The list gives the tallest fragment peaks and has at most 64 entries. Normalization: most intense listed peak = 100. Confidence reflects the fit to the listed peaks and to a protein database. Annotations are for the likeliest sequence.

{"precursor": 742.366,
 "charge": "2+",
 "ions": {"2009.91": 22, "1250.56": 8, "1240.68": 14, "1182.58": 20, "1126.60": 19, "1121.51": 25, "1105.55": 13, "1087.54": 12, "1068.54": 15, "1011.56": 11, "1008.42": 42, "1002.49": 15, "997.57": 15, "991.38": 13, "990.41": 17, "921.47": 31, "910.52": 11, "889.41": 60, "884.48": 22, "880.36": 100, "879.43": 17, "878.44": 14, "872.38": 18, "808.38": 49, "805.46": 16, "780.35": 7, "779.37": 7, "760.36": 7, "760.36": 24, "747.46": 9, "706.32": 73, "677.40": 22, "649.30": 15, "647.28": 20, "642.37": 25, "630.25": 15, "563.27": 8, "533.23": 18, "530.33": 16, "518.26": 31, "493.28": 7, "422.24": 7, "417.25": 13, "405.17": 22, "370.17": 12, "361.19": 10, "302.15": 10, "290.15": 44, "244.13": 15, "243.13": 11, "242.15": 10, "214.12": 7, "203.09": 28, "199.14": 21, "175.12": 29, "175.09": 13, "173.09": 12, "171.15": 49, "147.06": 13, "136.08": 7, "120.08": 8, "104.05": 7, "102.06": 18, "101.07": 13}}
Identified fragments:
422.24 y3
493.28 y4
808.38 y7
921.47 y8
1068.54 y9
1182.58 y10
203.09 b2
302.15 b3
563.27 b5
175.09 a2
101.07 imm Q
102.06 imm E
104.05 imm M
120.08 imm F
Rank 1: MAVNFIGEEAFQK - near certain
Modifications: none
Elemental formula: C67H102N16O20S
Calculated mass: 1482.7177 Da
Matched intensity: 18%
Backbone bonds with an ion: 7 of 12
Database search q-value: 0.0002
From protein: Aminopeptidase (Tb11.02.1070, Q386F5)
Protein positions: 410-422
Observed mass: 1482.717 Da
Residues the ladder does not order: M1-A2, G7-E9, F11-K13

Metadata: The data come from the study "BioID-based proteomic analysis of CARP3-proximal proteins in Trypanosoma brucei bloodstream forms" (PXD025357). Organism(s): Trypanosoma brucei. Experimental condition: material: cells; time: bloodstream form. Digested with trypsin. Analysis was carried out on Q Exactive. These are deconvoluted peaks, so an ion of higher charge, the precursor included, can appear at its 1+ m/z.